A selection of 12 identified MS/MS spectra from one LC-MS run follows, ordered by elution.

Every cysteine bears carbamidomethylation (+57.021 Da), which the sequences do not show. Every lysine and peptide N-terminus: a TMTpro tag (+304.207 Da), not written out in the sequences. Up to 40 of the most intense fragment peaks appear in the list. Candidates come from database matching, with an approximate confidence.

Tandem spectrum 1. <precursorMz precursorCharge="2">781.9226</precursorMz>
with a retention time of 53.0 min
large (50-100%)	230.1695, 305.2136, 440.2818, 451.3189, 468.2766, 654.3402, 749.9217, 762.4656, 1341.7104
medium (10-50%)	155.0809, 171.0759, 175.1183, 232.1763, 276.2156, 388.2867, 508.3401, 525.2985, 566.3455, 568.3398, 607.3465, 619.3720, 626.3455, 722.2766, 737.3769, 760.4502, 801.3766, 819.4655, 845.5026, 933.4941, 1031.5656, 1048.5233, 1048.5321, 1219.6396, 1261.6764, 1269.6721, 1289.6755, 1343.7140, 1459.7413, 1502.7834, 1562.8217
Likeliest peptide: YGEM[+15.9949]PVDK [near certain]
Matched intensity: 57% | Precursor neutral mass: 1561.831 Da
Identified fragments:
- intact tag, 305.2136
- a1, 440.2818
- y1, 451.3189
- b1, 468.2766
- b2, 525.2985
- y2, 566.3455
- a3, 626.3455
- b3, 654.3402
- b4-CH4SO, 737.3769
- precursor-CH4SO 2+, 749.9217
- y4, 762.4656
- b4, 801.3766
- y5-CH4SO, 845.5026
- b6-CH4SO, 933.4941
- y7-CH4SO, 1031.5656
- b7-CH4SO, 1048.5233

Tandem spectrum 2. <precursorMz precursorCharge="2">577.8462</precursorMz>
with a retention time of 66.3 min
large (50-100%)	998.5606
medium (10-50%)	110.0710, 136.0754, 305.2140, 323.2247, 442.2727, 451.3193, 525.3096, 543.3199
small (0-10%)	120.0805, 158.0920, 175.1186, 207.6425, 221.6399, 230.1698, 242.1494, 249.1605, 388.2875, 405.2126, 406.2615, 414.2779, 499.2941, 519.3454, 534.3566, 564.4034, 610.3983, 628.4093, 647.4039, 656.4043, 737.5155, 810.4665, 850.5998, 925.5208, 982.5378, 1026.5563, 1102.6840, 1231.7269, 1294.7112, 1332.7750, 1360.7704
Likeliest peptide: TLQYLGR [very likely]
Matched intensity: 17% | Precursor neutral mass: 1153.678 Da
Identified fragments:
- imm(Y), 136.0754
- y1-NH3, 158.0920
- y1, 175.1186
- intact tag, 305.2140
- b1, 406.2615
- b2, 519.3454
- b3, 647.4039
- b4, 810.4665

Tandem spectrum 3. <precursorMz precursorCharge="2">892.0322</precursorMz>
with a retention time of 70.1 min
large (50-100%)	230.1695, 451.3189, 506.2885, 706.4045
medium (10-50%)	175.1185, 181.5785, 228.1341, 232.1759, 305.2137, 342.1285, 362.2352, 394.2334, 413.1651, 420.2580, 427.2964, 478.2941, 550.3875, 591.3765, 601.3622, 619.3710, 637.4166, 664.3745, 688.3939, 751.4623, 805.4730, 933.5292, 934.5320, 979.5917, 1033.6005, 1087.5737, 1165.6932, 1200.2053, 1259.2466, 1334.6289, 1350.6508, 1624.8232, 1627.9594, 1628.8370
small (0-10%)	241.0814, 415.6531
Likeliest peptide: GGSISVQVNSVK [near certain]
Matched intensity: 58% | Precursor neutral mass: 1782.050 Da
Identified fragments:
- int VQ, 228.1341
- intact tag, 305.2137
- b1, 362.2352
- y1, 451.3189
- a3, 478.2941
- b3, 506.2885
- y2, 550.3875
- a4, 591.3765
- b4-H2O, 601.3622
- b4, 619.3710
- y3, 637.4166
- b5-H2O, 688.3939
- b5, 706.4045
- y4, 751.4623
- b6, 805.4730
- b7, 933.5292

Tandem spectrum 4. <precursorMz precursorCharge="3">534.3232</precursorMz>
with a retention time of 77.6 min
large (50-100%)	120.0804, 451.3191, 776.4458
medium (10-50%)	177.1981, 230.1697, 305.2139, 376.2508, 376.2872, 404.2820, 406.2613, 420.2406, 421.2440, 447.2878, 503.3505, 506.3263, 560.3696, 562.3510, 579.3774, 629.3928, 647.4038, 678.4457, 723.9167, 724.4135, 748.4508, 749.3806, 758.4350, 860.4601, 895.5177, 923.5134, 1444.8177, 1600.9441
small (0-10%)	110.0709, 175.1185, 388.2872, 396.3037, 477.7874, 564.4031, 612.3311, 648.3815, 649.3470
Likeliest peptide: VVGSEFVQK [near certain]
Matched intensity: 72% | Precursor neutral mass: 1599.948 Da
Identified fragments:
- imm(F), 120.0804
- intact tag, 305.2139
- a1, 376.2872
- b1, 404.2820
- y1, 451.3191
- b2, 503.3505
- b3, 560.3696
- y2-NH3, 562.3510
- y2, 579.3774
- b4-H2O, 629.3928
- b4, 647.4038
- y3, 678.4457
- a5, 748.4508
- b5-H2O, 758.4350
- b5, 776.4458
- a6, 895.5177
- b6, 923.5134
- precursor, 1600.9441

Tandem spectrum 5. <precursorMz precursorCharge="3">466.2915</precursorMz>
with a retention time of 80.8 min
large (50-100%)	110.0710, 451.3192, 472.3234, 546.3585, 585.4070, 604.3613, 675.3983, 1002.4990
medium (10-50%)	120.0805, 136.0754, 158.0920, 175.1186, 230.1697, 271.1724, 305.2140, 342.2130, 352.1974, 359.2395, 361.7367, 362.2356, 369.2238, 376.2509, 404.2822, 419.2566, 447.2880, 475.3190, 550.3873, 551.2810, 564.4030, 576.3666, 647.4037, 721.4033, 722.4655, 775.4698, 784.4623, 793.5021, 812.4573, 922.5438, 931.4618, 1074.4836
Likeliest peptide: GLEAHLIALR [near certain]
Matched intensity: 57% | Precursor neutral mass: 1395.853 Da
Identified fragments:
- imm(H), 110.0710
- y1-NH3, 158.0920
- y1, 175.1186
- y2-NH3, 271.1724
- intact tag, 305.2140
- y3-NH3, 342.2130
- y3, 359.2395
- y6 2+, 361.7367
- b1, 362.2356
- y4, 472.3234
- b2, 475.3190
- a3, 576.3666
- y5, 585.4070
- b3, 604.3613
- a4, 647.4037
- b4, 675.3983
- y6, 722.4655
- a5, 784.4623
- y7, 793.5021
- b5, 812.4573
- y8, 922.5438

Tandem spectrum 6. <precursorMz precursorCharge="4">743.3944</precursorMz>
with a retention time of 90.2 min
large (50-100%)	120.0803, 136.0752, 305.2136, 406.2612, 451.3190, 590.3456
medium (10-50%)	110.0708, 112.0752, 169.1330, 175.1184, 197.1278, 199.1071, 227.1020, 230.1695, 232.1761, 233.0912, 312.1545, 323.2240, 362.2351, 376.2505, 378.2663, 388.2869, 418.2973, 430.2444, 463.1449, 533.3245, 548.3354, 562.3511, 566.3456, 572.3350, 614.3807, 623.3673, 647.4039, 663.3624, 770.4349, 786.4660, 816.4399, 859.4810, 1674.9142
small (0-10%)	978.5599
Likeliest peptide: TPSPEPVDKDFYSEFGDK [very likely]
Matched intensity: 70% | Precursor neutral mass: 2969.548 Da
Identified fragments:
- imm(F), 120.0803
- imm(Y), 136.0752
- int PV-CO, 169.1330
- int PV, 197.1278
- int PE-CO, 199.1071
- int PE, 227.1020
- intact tag, 305.2136
- int PVD, 312.1545
- a1, 378.2663
- b1, 406.2612
- y1, 451.3190
- y2-H2O, 548.3354
- a3, 562.3511
- y2, 566.3456
- b3-H2O, 572.3350
- b3, 590.3456
- y3, 623.3673
- int VDK, 647.4039
- int DKD, 663.3624
- y4, 770.4349
- b5, 816.4399
- int PVDKD, 859.4810
- b10, 1674.9142

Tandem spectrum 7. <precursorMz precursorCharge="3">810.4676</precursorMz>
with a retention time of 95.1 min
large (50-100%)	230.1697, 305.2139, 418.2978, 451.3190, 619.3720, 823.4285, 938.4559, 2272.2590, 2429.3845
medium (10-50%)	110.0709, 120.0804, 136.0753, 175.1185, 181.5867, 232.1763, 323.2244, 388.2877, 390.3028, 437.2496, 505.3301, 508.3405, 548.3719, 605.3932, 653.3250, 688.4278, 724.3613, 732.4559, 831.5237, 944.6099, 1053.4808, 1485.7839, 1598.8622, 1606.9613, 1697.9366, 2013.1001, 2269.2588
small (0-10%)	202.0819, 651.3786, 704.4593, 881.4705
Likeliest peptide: ISNIVIKDDVASEVYR [near certain]
Matched intensity: 63% | Precursor neutral mass: 2428.381 Da
Identified fragments:
- imm(Y), 136.0753
- y1, 175.1185
- int SN, 202.0819
- intact tag, 305.2139
- a1, 390.3028
- b1, 418.2978
- y3, 437.2496
- b2, 505.3301
- b3, 619.3720
- y5, 653.3250
- a4, 704.4593
- y6, 724.3613
- b4, 732.4559
- y7, 823.4285
- b5, 831.5237
- y8, 938.4559
- b6, 944.6099
- y9, 1053.4808
- y10, 1485.7839
- y11, 1598.8622
- b9, 1606.9613
- y12, 1697.9366
- precursor, 2429.3845

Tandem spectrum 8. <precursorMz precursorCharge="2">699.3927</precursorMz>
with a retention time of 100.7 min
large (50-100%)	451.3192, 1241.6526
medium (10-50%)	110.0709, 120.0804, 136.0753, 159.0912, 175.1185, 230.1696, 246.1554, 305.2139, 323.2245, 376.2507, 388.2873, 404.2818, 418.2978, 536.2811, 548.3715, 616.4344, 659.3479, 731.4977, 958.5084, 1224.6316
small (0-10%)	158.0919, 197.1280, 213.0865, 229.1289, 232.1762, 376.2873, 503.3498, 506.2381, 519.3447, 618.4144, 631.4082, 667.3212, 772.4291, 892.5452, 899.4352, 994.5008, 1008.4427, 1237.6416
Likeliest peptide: VVLFEMEAR [near certain]
Matched intensity: 28% | Precursor neutral mass: 1396.771 Da
Identified fragments:
- imm(F), 120.0804
- y1-NH3, 158.0919
- y1, 175.1185
- y2-NH3, 229.1289
- y2, 246.1554
- intact tag, 305.2139
- a1, 376.2873
- b1, 404.2818
- b2, 503.3498
- y4, 506.2381
- b3, 616.4344
- b5, 892.5452
- y8, 994.5008

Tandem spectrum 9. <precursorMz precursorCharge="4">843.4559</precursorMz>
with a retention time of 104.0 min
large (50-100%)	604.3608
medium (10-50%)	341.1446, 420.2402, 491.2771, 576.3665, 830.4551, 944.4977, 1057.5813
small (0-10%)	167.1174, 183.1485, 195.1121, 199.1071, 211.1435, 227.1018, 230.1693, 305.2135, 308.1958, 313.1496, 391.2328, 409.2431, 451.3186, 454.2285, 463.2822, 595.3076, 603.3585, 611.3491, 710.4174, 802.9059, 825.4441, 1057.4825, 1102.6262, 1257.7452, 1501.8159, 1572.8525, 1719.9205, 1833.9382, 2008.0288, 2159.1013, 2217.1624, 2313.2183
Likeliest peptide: DAIPENLPPLTADFAEDKDVCK [near certain]
Matched intensity: 89% | Precursor neutral mass: 3369.794 Da
Identified fragments:
- int PP-CO, 167.1174
- int IP-CO, 183.1485
- int PP, 195.1121
- int PE-CO, 199.1071
- int IP, 211.1435
- int PE, 227.1018
- intact tag, 305.2135
- int LPP, 308.1958
- int PEN, 341.1446
- int PPLT, 409.2431
- b1, 420.2402
- y1, 451.3186
- int IPEN, 454.2285
- a2, 463.2822
- b2, 491.2771
- a3, 576.3665
- int PPLTAD, 595.3076
- b3, 604.3608
- y2, 611.3491
- y3, 710.4174
- y4, 825.4441
- b5, 830.4551
- b6, 944.4977
- b7, 1057.5813
- y5, 1257.7452
- y7, 1501.8159
- y8, 1572.8525
- y9, 1719.9205
- y14, 2217.1624

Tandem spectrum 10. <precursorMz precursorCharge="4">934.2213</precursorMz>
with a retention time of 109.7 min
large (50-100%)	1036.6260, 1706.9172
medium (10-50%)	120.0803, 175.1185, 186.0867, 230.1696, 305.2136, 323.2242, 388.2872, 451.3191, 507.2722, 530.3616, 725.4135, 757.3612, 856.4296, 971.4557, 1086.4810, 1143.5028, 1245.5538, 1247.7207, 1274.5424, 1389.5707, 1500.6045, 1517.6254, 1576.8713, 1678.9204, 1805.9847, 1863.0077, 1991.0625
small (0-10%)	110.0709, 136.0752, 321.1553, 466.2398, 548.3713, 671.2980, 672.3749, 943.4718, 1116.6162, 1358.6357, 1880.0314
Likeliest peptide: SDPKPGGTTQEVGQLLQDMGDDVYQQYR [near certain]
Matched intensity: 76% | Precursor neutral mass: 3732.856 Da
Identified fragments:
- imm(Y), 136.0752
- y1, 175.1185
- int GQ, 186.0867
- intact tag, 305.2136
- y2-NH3, 321.1553
- y3, 466.2398
- b2, 507.2722
- int PK, 530.3616
- b9 2+, 725.4135
- y5, 757.3612
- y6, 856.4296
- y7, 971.4557
- b4, 1036.6260
- y8, 1086.4810
- y9, 1143.5028
- b7, 1247.7207
- y10, 1274.5424
- y11, 1389.5707
- y12-NH3, 1500.6045
- y12, 1517.6254
- a11, 1678.9204
- b11, 1706.9172
- b12, 1805.9847
- b13, 1863.0077
- b14, 1991.0625

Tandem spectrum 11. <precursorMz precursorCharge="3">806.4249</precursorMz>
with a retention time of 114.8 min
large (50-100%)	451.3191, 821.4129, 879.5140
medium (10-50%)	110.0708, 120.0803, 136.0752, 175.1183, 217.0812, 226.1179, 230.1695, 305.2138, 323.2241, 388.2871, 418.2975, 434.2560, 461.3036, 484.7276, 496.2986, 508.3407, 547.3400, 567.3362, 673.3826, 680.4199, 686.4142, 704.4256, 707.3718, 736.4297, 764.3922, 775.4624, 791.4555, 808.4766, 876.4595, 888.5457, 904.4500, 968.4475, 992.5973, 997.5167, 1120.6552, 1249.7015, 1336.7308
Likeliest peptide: ELCGGM[+15.9949]ISEQIAQLAAHLR [near certain]
Matched intensity: 57% | Precursor neutral mass: 2416.253 Da
Identified fragments:
- imm(H), 110.0708
- y1, 175.1183
- int SE, 217.0812
- intact tag, 305.2138
- b1, 434.2560
- y4, 496.2986
- b2, 547.3400
- y5, 567.3362
- y6, 680.4199
- b3, 707.3718
- b4, 764.3922
- y7-NH3, 791.4555
- y7, 808.4766
- b5, 821.4129
- y8, 879.5140
- b6-CH4SO, 904.4500
- b6, 968.4475
- y9, 992.5973
- y10, 1120.6552
- y11, 1249.7015
- y12, 1336.7308

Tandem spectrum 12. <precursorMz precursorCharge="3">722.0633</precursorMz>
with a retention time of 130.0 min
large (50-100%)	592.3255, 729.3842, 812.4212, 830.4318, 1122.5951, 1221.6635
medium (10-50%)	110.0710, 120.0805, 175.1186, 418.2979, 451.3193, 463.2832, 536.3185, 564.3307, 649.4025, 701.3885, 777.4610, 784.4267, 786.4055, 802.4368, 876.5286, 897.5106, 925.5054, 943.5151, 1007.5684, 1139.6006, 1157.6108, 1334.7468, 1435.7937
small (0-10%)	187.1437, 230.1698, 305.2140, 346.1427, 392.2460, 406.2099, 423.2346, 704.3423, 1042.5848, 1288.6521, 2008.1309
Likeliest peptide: SAEHTLVDMVQLLFTR [near certain]
Matched intensity: 85% | Precursor neutral mass: 2163.168 Da
Identified fragments:
- imm(H), 110.0710
- imm(F), 120.0805
- y1, 175.1186
- intact tag, 305.2140
- int VDM, 346.1427
- b1, 392.2460
- y3-NH3, 406.2099
- y3, 423.2346
- b2, 463.2832
- y4, 536.3185
- a3, 564.3307
- b3, 592.3255
- y5, 649.4025
- a4, 701.3885
- b4, 729.3842
- y6, 777.4610
- a5, 802.4368
- b5-H2O, 812.4212
- b5, 830.4318
- y7, 876.5286
- b6-H2O, 925.5054
- b6, 943.5151
- y8, 1007.5684
- b7, 1042.5848
- y9, 1122.5951
- b8-H2O, 1139.6006
- b8, 1157.6108
- y10, 1221.6635
- b9, 1288.6521
- y11, 1334.7468
- y12, 1435.7937

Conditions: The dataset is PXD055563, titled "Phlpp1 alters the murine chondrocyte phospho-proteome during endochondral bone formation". The sample comes from Mus musculus. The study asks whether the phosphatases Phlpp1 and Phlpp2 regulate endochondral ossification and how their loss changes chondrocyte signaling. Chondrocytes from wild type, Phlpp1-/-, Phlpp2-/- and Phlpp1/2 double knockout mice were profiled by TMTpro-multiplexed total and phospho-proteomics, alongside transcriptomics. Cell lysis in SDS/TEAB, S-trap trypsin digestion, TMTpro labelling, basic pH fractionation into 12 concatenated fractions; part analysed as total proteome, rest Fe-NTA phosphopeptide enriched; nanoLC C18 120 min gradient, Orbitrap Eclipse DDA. Sample conditions: material: chondrocytes; extract: total protein (unenriched); fraction: 10. For digestion, trypsin was used.